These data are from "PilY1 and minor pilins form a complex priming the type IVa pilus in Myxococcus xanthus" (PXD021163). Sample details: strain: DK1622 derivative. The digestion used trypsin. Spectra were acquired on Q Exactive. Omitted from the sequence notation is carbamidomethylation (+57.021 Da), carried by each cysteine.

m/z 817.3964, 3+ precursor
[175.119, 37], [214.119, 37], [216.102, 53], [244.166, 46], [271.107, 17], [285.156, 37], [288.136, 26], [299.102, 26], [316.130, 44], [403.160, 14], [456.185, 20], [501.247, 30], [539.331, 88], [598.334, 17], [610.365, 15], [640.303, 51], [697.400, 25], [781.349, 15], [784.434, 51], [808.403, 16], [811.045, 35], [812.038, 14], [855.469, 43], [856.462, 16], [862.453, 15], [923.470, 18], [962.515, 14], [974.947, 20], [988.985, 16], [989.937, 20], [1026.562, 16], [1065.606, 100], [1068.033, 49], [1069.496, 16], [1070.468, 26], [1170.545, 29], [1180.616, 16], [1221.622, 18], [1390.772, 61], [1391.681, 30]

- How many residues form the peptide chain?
  Residue count: 24.

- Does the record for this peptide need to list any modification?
  No modification to report.

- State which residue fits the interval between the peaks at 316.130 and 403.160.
  Measured gap 87.030 versus residue mass 87.032: a match to serine (S).

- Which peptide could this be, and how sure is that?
  WESAMSGSSHPLDPLASSAPPVAR - near certain, 99%

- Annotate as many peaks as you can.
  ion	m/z
y1	175.12
y5	539.33
y6	610.37
y7	697.40
y8	784.43
y9	855.47
y11	1065.61
y14	1390.77
y19(2+)	923.47
y22(2+)	1068.03
b2	316.13
b3	403.16
b4-18	456.19
a2	288.14

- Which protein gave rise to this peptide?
  General secretory system II protein E, N-terminal domain protein (MXAN_2924, Q1D888), residues 222 to 245.